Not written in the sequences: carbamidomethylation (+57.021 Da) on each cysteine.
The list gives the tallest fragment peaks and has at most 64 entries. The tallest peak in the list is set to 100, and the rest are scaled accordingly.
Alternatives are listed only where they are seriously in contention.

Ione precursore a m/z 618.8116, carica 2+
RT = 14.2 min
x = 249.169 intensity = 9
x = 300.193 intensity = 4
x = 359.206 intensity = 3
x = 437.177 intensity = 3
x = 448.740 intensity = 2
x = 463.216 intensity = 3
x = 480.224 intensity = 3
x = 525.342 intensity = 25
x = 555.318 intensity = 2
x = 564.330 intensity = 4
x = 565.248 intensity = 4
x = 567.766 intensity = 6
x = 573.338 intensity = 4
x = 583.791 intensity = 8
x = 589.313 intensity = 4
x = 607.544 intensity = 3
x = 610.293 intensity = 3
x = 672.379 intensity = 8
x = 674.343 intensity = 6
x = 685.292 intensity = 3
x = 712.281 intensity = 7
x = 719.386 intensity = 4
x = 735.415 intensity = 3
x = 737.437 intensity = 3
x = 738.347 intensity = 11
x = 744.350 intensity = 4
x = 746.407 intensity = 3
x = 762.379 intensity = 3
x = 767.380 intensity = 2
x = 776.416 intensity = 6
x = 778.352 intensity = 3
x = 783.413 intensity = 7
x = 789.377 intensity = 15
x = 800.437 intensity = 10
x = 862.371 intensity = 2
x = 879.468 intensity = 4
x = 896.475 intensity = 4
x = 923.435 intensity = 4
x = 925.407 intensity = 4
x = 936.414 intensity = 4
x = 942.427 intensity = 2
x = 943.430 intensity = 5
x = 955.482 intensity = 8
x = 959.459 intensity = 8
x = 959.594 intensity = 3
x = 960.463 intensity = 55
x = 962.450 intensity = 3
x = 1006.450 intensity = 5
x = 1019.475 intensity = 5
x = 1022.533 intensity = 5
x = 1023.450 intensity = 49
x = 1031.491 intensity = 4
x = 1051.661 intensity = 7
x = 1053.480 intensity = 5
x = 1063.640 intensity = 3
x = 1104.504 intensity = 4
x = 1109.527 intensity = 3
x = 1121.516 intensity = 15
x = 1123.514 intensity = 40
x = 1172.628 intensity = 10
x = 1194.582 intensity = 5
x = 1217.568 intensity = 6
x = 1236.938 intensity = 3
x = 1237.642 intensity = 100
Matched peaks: 525.34: y5, 672.38: y6 +M(+15.99), 800.44: y7 +Q, 960.46: y8 +C, 565.25: b4, 712.28: b5 +M(+15.99), 1019.48: b8 +PPI, 783.41: y7-NH3, 896.48: y8-CH4SO, 943.43: y8-NH3, 610.29: precursor-NH3(2+)
Ranking: {"LYCQM(+15.99)PPIAK": 0.99}
Modifications: oxidation on M5 | Calculated mass: 1235.6043 Da | Bond coverage: 5 of 9 | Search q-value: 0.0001 | Residues whose order the peaks leave open: L1-Y2, P6-I8, A9-K10

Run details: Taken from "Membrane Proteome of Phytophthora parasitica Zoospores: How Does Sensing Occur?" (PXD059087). Organism(s): Phytophthora nicotianae. Recorded for this sample: material: zoospore flagella membrane fraction; time: zoospore stage; medium: V8 liquid medium, then 2% water agar for 7 days, zoospores released in water; extract: membrane-enriched (Mem-PER), SDS-PAGE gel band in-gel tryptic digest. The protease here was trypsin. MS used: timsTOF Pro.